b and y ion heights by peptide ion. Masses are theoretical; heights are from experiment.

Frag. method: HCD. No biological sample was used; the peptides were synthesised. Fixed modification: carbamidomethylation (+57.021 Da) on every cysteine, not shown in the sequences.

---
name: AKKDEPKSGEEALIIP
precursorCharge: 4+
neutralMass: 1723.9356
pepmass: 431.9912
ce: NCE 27
data:
  - {mz: 116.0706, intensity: 7261, annotation: "y1"}
  - {mz: 200.1394, intensity: 332, annotation: "b2"}
  - {mz: 229.1547, intensity: 449, annotation: "y2"}
  - {mz: 328.2343, intensity: 237, annotation: "b3"}
  - {mz: 424.2140, intensity: 215, annotation: "b12+++"}
  - {mz: 572.3038, intensity: 760, annotation: "b5"}
  - {mz: 600.2988, intensity: 624, annotation: "b11++"}
  - {mz: 635.8173, intensity: 6182, annotation: "b12++"}
  - {mz: 692.3594, intensity: 10000, annotation: "b13++"}
  - {mz: 748.9014, intensity: 3103, annotation: "b14++"}
  - {mz: 1070.5476, intensity: 202, annotation: "b10"}

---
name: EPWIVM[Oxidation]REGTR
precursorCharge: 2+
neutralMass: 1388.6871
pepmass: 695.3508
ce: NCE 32
data:
  - {mz: 175.1190, intensity: 1826, annotation: "y1"}
  - {mz: 333.1881, intensity: 2244, annotation: "y3"}
  - {mz: 413.1819, intensity: 490, annotation: "b3"}
  - {mz: 462.2307, intensity: 484, annotation: "y4"}
  - {mz: 582.3032, intensity: 451, annotation: "y9++"}
  - {mz: 630.8295, intensity: 10000, annotation: "y10++"}

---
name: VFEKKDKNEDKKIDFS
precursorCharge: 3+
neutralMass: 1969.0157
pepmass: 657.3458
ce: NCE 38
data:
  - {mz: 106.0499, intensity: 2939, annotation: "y1"}
  - {mz: 247.1441, intensity: 10000, annotation: "b2"}
  - {mz: 253.1183, intensity: 8237, annotation: "y2"}
  - {mz: 368.1452, intensity: 448, annotation: "y3"}
  - {mz: 376.1867, intensity: 1544, annotation: "b3"}
  - {mz: 438.2529, intensity: 723, annotation: "b7++"}
  - {mz: 481.2293, intensity: 471, annotation: "y4"}
  - {mz: 504.2816, intensity: 1309, annotation: "b4"}
  - {mz: 548.2695, intensity: 672, annotation: "y9++"}
  - {mz: 559.7957, intensity: 759, annotation: "b9++"}
  - {mz: 609.3243, intensity: 2913, annotation: "y5"}
  - {mz: 612.3170, intensity: 1022, annotation: "y10++"}
  - {mz: 617.3091, intensity: 1295, annotation: "b10++"}
  - {mz: 632.3766, intensity: 2915, annotation: "b5"}
  - {mz: 681.3566, intensity: 3049, annotation: "b11++"}
  - {mz: 733.8779, intensity: 2502, annotation: "y12++"}
  - {mz: 737.4192, intensity: 3088, annotation: "y6"}
  - {mz: 745.4041, intensity: 3525, annotation: "b12++"}
  - {mz: 747.4036, intensity: 2920, annotation: "b6"}
  - {mz: 797.9254, intensity: 2534, annotation: "y13++"}
  - {mz: 852.4462, intensity: 1788, annotation: "y7"}
  - {mz: 859.4596, intensity: 1957, annotation: "b14++"}
  - {mz: 862.4467, intensity: 1573, annotation: "y14++"}
  - {mz: 935.9809, intensity: 1130, annotation: "y15++"}
  - {mz: 981.4888, intensity: 827, annotation: "y8"}
  - {mz: 1095.5317, intensity: 1015, annotation: "y9"}
  - {mz: 1118.5841, intensity: 1061, annotation: "b9"}
  - {mz: 1223.6266, intensity: 715, annotation: "y10"}
  - {mz: 1233.6110, intensity: 1245, annotation: "b10"}
  - {mz: 1338.6536, intensity: 918, annotation: "y11"}

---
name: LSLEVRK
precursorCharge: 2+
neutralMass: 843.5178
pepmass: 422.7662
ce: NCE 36
data:
  - {mz: 147.1128, intensity: 635, annotation: "y1"}
  - {mz: 201.1234, intensity: 3066, annotation: "b2"}
  - {mz: 266.1661, intensity: 117, annotation: "y4++"}
  - {mz: 303.2139, intensity: 644, annotation: "y2"}
  - {mz: 322.7081, intensity: 999, annotation: "y5++"}
  - {mz: 366.2242, intensity: 725, annotation: "y6++"}
  - {mz: 402.2823, intensity: 6084, annotation: "y3"}
  - {mz: 531.3250, intensity: 6245, annotation: "y4"}
  - {mz: 644.4090, intensity: 5684, annotation: "y5"}
  - {mz: 731.4410, intensity: 10000, annotation: "y6"}

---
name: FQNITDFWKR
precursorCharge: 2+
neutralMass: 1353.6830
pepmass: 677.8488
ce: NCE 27
data:
  - {mz: 175.1190, intensity: 1334, annotation: "y1"}
  - {mz: 276.1343, intensity: 6851, annotation: "b2"}
  - {mz: 303.2139, intensity: 456, annotation: "y2"}
  - {mz: 390.1772, intensity: 3462, annotation: "b3"}
  - {mz: 426.7218, intensity: 92, annotation: "y6++"}
  - {mz: 489.2932, intensity: 694, annotation: "y3"}
  - {mz: 503.2613, intensity: 1122, annotation: "b4"}
  - {mz: 540.2853, intensity: 2327, annotation: "y8++"}
  - {mz: 604.3090, intensity: 2107, annotation: "b5"}
  - {mz: 604.3146, intensity: 2107, annotation: "y9++"}
  - {mz: 636.3616, intensity: 2156, annotation: "y4"}
  - {mz: 719.3359, intensity: 375, annotation: "b6"}
  - {mz: 751.3886, intensity: 1666, annotation: "y5"}
  - {mz: 852.4363, intensity: 7471, annotation: "y6"}
  - {mz: 866.4043, intensity: 141, annotation: "b7"}
  - {mz: 965.5203, intensity: 2405, annotation: "y7"}
  - {mz: 1052.4836, intensity: 80, annotation: "b8"}
  - {mz: 1079.5632, intensity: 10000, annotation: "y8"}
  - {mz: 1180.5786, intensity: 98, annotation: "b9"}

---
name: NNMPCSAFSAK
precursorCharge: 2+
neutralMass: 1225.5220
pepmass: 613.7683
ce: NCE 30
data:
  - {mz: 147.1128, intensity: 450, annotation: "y1"}
  - {mz: 218.1499, intensity: 194, annotation: "y2"}
  - {mz: 229.0931, intensity: 6812, annotation: "b2"}
  - {mz: 305.1819, intensity: 475, annotation: "y3"}
  - {mz: 360.1336, intensity: 1791, annotation: "b3"}
  - {mz: 434.2051, intensity: 2043, annotation: "y8++"}
  - {mz: 452.2504, intensity: 504, annotation: "y4"}
  - {mz: 499.7253, intensity: 501, annotation: "y9++"}
  - {mz: 523.2875, intensity: 349, annotation: "y5"}
  - {mz: 610.3195, intensity: 739, annotation: "y6"}
  - {mz: 770.3502, intensity: 856, annotation: "y7"}
  - {mz: 867.4029, intensity: 10000, annotation: "y8"}
  - {mz: 998.4434, intensity: 1323, annotation: "y9"}

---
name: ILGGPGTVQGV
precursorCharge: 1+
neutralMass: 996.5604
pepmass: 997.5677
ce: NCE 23
data:
  - {mz: 303.1663, intensity: 232, annotation: "y3"}
  - {mz: 402.2347, intensity: 371, annotation: "y4"}
  - {mz: 495.2926, intensity: 385, annotation: "b6"}
  - {mz: 503.2824, intensity: 283, annotation: "y5"}
  - {mz: 560.3038, intensity: 114, annotation: "y6"}
  - {mz: 596.3402, intensity: 2367, annotation: "b7"}
  - {mz: 657.3566, intensity: 6787, annotation: "y7"}
  - {mz: 695.4086, intensity: 7354, annotation: "b8"}
  - {mz: 714.3781, intensity: 3948, annotation: "y8"}
  - {mz: 771.3995, intensity: 10000, annotation: "y9"}
  - {mz: 823.4672, intensity: 6792, annotation: "b9"}
  - {mz: 880.4887, intensity: 1849, annotation: "b10"}
  - {mz: 884.4836, intensity: 852, annotation: "y10"}

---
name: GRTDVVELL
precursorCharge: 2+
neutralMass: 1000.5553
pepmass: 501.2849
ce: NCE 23
data:
  - {mz: 132.1019, intensity: 2318, annotation: "y1"}
  - {mz: 214.1299, intensity: 31, annotation: "b2"}
  - {mz: 245.1860, intensity: 3311, annotation: "y2"}
  - {mz: 265.1401, intensity: 18, annotation: "b5++"}
  - {mz: 314.6743, intensity: 441, annotation: "b6++"}
  - {mz: 315.1775, intensity: 118, annotation: "b3"}
  - {mz: 374.2286, intensity: 417, annotation: "y3"}
  - {mz: 379.1956, intensity: 2417, annotation: "b7++"}
  - {mz: 430.2045, intensity: 235, annotation: "b4"}
  - {mz: 435.7376, intensity: 2004, annotation: "b8++"}
  - {mz: 473.2970, intensity: 100, annotation: "y4"}
  - {mz: 529.2729, intensity: 891, annotation: "b5"}
  - {mz: 628.3413, intensity: 2292, annotation: "b6"}
  - {mz: 757.3839, intensity: 10000, annotation: "b7"}
  - {mz: 870.4680, intensity: 3296, annotation: "b8"}

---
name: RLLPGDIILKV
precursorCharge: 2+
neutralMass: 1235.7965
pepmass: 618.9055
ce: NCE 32
data:
  - {mz: 118.0863, intensity: 151, annotation: "y1"}
  - {mz: 246.1812, intensity: 5552, annotation: "y2"}
  - {mz: 326.6925, intensity: 163, annotation: "b6++"}
  - {mz: 359.2653, intensity: 1501, annotation: "y3"}
  - {mz: 383.2345, intensity: 267, annotation: "b7++"}
  - {mz: 383.2765, intensity: 787, annotation: "b3"}
  - {mz: 439.7766, intensity: 411, annotation: "b8++"}
  - {mz: 472.3493, intensity: 180, annotation: "y4"}
  - {mz: 560.3661, intensity: 97, annotation: "b10++"}
  - {mz: 585.4334, intensity: 415, annotation: "y5"}
  - {mz: 652.3777, intensity: 6904, annotation: "b6"}
  - {mz: 765.4617, intensity: 7378, annotation: "b7"}
  - {mz: 854.5346, intensity: 272, annotation: "y8"}
  - {mz: 878.5458, intensity: 9497, annotation: "b8"}
  - {mz: 991.6299, intensity: 10000, annotation: "b9"}